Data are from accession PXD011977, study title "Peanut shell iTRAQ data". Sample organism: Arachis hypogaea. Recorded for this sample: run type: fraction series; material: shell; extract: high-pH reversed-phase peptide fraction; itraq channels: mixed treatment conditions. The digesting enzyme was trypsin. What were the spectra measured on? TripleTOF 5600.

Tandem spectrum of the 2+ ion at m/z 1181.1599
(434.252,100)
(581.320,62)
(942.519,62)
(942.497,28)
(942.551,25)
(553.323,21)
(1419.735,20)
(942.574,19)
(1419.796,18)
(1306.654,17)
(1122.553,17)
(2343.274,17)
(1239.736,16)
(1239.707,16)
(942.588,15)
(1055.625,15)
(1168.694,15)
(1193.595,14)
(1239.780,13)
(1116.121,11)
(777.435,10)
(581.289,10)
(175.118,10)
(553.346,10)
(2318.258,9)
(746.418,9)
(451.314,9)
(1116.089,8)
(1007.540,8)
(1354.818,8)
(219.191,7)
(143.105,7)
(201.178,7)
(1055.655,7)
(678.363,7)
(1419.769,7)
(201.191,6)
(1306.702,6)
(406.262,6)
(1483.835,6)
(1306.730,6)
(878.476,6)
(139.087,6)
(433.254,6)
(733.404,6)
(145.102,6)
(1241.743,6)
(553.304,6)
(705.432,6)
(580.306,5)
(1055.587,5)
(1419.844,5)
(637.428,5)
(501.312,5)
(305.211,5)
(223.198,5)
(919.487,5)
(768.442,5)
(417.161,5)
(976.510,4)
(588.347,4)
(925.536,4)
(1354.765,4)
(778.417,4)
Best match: [iTRAQ8plex]-EFPVTEDALLPVGTSLNVR
Probability: 99%
Monoisotopic mass: 2360.2894 Da | Precursor error: +6.7 ppm | Intensity explained: 48% | Backbone bonds with an ion: 14 of 18 | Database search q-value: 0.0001 | Residues the ladder does not order: P11-V12, G13-T14, L16-V18
Interpreted peaks:
175.118 → y1
305.211 → whole tag
406.262 → a1
417.161 → int. TEDA
434.252 → b1
501.312 → y4
553.323 → a2
581.320 → b2
588.347 → y5
678.363 → b3
733.404 → y14-18^2+
746.418 → y7
777.435 → b4
878.476 → b5
942.551 → y9
1007.540 → b6
1055.625 → y10
1122.553 → b7
1168.694 → y11
1193.595 → b8
1239.736 → y12
1306.702 → b9
1354.765 → y13
1419.769 → b10
1483.835 → y14